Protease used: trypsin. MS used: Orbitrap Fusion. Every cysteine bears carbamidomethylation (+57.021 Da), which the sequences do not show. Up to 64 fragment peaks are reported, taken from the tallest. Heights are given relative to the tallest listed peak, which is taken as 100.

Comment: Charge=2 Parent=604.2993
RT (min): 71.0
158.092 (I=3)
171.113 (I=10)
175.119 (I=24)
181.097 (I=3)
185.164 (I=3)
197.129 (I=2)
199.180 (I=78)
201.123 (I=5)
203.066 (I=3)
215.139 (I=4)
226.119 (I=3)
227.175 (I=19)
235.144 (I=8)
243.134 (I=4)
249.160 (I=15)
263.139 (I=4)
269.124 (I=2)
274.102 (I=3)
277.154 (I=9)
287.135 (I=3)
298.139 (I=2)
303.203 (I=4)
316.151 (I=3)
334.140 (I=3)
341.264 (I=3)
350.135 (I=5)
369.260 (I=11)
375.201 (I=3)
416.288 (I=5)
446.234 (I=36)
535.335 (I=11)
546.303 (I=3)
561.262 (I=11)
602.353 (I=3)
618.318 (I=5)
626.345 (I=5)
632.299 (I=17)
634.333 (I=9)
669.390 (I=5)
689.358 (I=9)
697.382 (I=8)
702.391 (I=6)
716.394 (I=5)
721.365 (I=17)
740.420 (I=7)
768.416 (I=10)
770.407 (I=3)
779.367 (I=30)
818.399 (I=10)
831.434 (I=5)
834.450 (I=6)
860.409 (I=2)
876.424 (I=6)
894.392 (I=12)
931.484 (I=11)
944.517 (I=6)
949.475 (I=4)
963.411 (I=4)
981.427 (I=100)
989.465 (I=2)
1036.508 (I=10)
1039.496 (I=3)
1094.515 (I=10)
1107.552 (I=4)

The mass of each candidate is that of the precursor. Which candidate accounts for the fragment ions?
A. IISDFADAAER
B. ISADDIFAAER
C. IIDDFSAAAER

A, that is, IISDFADAAER. Matches (b and y ions) = 10 for A, 5 for B and 6 for C.

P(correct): 0.99
Ions assigned: y1-NH3+ at 158.092, y1+ at 175.119, a2+ at 199.180, internal-IS at 201.123, internal-SD at 203.066, b2+ at 227.175, y2-NH3+ at 287.135, internal-ISD-H2O at 298.139, internal-ISD at 316.151, internal-DFA at 334.140, internal-SDF at 350.135, y3+ at 375.201, y4+ at 446.234, y5+ at 561.262, y6+ at 632.299, y7+ at 779.367, y8+ at 894.392, y9-H2O+ at 963.411, y9+ at 981.427, y10+ at 1094.515
Probably co-isolated: RVLPCAAYCNGELGVK/3 at m/z 602.97, with y3+ at 303.203, b3+ at 369.260, y4+ at 416.288, y6+ at 602.353, b5+ at 626.345, b6+ at 697.382, y7+ at 716.394, b7+ at 768.416, y8+ at 876.424, b8+ at 931.484